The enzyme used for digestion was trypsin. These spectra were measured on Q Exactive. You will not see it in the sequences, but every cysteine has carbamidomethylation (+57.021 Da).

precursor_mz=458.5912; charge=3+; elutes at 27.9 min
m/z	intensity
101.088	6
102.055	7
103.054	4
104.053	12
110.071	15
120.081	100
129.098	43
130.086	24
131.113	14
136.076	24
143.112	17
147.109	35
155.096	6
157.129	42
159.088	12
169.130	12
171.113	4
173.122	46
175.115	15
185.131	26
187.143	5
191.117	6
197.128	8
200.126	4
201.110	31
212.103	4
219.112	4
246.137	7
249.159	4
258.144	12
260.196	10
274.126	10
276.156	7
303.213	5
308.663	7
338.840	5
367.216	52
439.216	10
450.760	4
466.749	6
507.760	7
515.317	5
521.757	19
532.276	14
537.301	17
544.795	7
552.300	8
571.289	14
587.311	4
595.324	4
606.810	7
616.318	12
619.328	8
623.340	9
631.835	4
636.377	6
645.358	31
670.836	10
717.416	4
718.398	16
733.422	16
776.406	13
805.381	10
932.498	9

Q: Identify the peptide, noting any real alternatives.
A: LATGVGVMLNDRK, 0.99

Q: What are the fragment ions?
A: y2 +RK = 303.213 | y4 +ND = 532.276 | y5 +L = 645.358 | y6 +M = 776.406 | y8 +GV = 932.498 | y8^2 = 466.749 | y10^2 +GV = 544.795 | y11^2 +T = 595.324 | b2 +LA = 185.131 | y1-NH3 = 130.086 | y3-NH3^2 = 201.110 | imm(M) = 104.053

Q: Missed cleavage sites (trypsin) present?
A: Yes; the enzyme missed 1, after R12.